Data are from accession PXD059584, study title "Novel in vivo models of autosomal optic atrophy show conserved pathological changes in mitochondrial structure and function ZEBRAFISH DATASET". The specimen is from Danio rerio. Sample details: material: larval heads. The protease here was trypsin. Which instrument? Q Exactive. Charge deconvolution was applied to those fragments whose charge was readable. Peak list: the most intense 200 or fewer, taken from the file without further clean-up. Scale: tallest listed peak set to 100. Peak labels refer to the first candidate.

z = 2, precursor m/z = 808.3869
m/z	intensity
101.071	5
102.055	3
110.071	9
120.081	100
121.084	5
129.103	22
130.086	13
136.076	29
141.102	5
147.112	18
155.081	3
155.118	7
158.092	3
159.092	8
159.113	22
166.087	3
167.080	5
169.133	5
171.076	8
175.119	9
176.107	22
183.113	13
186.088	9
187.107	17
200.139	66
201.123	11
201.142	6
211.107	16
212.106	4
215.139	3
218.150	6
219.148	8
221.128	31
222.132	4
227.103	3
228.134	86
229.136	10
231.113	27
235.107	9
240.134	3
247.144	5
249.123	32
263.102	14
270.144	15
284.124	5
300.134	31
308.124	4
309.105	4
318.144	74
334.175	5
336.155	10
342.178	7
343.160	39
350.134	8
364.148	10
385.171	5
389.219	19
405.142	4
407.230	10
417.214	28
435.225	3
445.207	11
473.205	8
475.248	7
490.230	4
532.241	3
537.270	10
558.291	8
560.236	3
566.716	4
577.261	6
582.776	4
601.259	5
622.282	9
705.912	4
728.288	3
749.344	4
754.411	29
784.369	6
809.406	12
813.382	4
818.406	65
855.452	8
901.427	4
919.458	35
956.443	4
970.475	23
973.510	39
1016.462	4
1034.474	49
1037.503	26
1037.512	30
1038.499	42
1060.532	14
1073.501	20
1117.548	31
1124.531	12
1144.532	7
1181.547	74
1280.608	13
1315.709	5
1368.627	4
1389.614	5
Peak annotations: 120.081 = Imm-F; 318.144 = b3-H2O; 1181.547 = y10; 200.139 = y2-H2O; 818.406 = y7; 1034.474 = y9; 919.458 = y8; 249.123 = b2; 1117.548 = y10-CH4SO; 221.128 = a2; 754.411 = y7-CH4SO; 417.214 = b4-H2O; 231.113 = b2-H2O; 970.475 = y9-CH4SO; 129.103 = y1-H2O; 147.112 = y1; 1280.608 = y11; 130.086 = y1-NH3; 201.123 = y2-NH3; 445.207 = int TPVM(ox); 407.230 = a4; 364.148 = int FDT; 336.155 = b3; 622.282 = y5; 473.205 = int PVM(ox)E; 558.291 = y5-CH4SO; 855.452 = y8-CH4SO; 475.248 = y4; 201.142 = y2-H2O 13C; 218.150 = y2; 334.175 = int SVF; 121.084 = Imm-F 13C; 101.071 = Imm-Q; 1016.462 = y9-H2O; 901.427 = y8-H2O; 222.132 = a2 13C; 582.776 = y10-NH3^2; 405.142 = int M(ox)EQ; 435.225 = b4; 102.055 = Imm-E
Sequence: FTSVFDTPVM(ox)EQAK
Probability: 0.99
Could also be: none found
Modifications: oxidation on M10
Formula: C72H110N16O24S
Calculated monoisotopic mass: 1614.7600 Da
Matched intensity: 54%
Cleavages seen: 10 of 13
From protein: Nebulin isoform X1 (neb, A0AC58GGB3)
Organism: Danio rerio
Measured neutral mass: 1614.759 Da